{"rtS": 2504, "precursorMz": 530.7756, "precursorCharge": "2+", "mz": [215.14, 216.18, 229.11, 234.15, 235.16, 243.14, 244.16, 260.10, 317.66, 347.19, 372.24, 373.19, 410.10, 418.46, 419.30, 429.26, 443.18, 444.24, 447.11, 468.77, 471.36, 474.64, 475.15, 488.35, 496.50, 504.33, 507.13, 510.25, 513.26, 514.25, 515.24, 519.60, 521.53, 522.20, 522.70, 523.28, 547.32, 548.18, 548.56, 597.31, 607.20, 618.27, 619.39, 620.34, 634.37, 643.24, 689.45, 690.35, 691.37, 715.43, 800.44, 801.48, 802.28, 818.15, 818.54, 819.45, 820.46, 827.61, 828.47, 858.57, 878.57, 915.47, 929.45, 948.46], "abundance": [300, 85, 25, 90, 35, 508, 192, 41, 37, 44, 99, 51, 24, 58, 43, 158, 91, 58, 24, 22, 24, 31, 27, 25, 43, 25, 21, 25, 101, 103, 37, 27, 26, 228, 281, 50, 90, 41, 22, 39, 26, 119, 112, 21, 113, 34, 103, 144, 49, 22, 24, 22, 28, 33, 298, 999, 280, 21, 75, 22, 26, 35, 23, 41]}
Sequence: LEEAAEALSK (almost certain, 99%)
PTMs: none | Molecular formula: C45H77N11O18 | Theoretical neutral mass: 1059.5448 Da | Mass error: -7.7 ppm | Intensity explained: 35% | Backbone bonds with an ion: 7 of 9 | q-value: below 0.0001 | Observed mass: 1059.537 Da
Peak labels: 215.14 -> a_2, 234.15 -> y_2, 243.14 -> b_2, 347.19 -> y_3, 372.24 -> b_3, 418.46 -> y_4, 443.18 -> b_4, 514.25 -> b_5, 515.24 -> b_5 isotope, 547.32 -> y_5, 548.18 -> y_5 isotope, 618.27 -> y_6, 643.24 -> b_6, 689.45 -> y_7, 800.44 -> y_8-H2O, 818.54 -> y_8, 827.61 -> b_8, 929.45 -> y_9-H2O

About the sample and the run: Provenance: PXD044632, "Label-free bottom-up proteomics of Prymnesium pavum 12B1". The sample was taken from Prymnesium parvum. The sample was digested using trypsin. Mass spectrometer: Orbitrap Fusion. Fragmentation method: CID. Fragment m/z values are accurate only to about 0.5.